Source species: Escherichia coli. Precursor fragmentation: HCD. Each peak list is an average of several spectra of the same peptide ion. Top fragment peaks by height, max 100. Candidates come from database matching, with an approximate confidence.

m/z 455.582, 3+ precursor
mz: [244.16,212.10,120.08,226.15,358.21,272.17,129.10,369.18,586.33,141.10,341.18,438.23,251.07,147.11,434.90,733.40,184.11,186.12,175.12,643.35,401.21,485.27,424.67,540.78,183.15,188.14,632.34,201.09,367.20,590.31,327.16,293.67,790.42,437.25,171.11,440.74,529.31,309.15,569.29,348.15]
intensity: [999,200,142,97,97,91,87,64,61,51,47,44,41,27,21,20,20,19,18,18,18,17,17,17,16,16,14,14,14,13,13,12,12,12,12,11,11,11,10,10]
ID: K(cam)VAEFFGKEPR
Confidence in the match: 0.85
Lower-ranked matches: (cam)-KVAEFFGKEPR [0.10]
The site of the modification is ambiguous.
PTMs: carbamidomethylation on K1
Molecular formula: C63H97N17O17
Calculated mass: 1363.7248 Da
Intensity explained: 19%
Organism: Escherichia coli
Order not fixed by the main ion series: A3-E4
Peak labels under the best match:
* 120.08 = F immonium
* 175.12 = y1
* 272.17 = y2
* 293.67 = y5 2+
* 348.15 = int. AEF
* 367.20 = y6 2+
* 401.21 = y3
* 440.74 = y7 2+
* 485.27 = b4
* 529.31 = y4
* 540.78 = y9 2+
* 586.33 = y5
* 590.31 = y10 2+
* 632.34 = b5
* 733.40 = y6